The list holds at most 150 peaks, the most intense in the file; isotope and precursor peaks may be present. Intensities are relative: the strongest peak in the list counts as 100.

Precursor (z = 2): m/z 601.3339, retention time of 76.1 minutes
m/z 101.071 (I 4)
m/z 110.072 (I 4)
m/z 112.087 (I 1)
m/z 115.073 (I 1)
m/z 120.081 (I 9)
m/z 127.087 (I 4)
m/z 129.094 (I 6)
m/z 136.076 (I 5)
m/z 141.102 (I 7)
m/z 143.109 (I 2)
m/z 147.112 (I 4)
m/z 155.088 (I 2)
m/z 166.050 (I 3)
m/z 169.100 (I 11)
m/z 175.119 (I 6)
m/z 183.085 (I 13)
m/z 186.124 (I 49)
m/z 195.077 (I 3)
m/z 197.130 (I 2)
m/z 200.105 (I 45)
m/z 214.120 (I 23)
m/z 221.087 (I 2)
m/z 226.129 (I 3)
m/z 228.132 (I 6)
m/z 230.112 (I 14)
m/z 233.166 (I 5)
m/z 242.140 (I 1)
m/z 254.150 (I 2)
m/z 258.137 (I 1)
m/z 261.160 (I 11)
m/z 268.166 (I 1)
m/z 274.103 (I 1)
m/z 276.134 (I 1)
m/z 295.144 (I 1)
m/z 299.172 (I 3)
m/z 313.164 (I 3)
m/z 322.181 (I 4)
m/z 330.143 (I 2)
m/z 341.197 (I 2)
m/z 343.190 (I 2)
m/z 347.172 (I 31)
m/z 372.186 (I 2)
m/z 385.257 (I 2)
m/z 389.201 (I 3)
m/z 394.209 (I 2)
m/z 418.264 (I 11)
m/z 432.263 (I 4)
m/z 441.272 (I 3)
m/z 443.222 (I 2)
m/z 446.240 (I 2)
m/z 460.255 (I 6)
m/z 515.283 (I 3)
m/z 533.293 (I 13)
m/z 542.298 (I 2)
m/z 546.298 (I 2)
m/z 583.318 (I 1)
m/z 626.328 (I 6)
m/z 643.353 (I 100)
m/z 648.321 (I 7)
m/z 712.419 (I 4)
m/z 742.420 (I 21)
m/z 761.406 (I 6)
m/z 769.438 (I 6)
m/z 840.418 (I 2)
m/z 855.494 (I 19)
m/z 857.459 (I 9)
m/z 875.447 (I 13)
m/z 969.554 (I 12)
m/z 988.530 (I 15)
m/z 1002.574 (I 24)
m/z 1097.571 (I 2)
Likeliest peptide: AQFLVPAGSVGR
ID confidence: good
Mods: none
Molecular formula: C54H88N16O15
Theoretical neutral mass: 1200.6615 Da
Matched intensity: 47%
Protein's organism: Gallus gallus
Order not fixed by the main ion series: A1-Q2, A7-G11
Peak assignments:
175.12  y1+
546.30  y6+
643.35  y7+
322.18  y7++
742.42  y8+
1002.57  y10+
200.11  b2+
347.17  b3+
460.26  b4+
626.33  y7-NH3+
330.14  b3-NH3+
542.30  b5-NH3+
432.26  a4+
197.13  internal VP
233.17  internal FL-CO
261.16  internal FL
268.17  internal VPA
276.13  internal QF
101.07  immonium Q
112.09  immonium R-NH3
120.08  immonium F

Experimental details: The specimen is from Gallus gallus. Conditions of this sample: strain: specific-pathogen-free White Leghorn; material: spleen; time: 4 days post-infection. The protease used was trypsin. Data were collected on Q Exactive.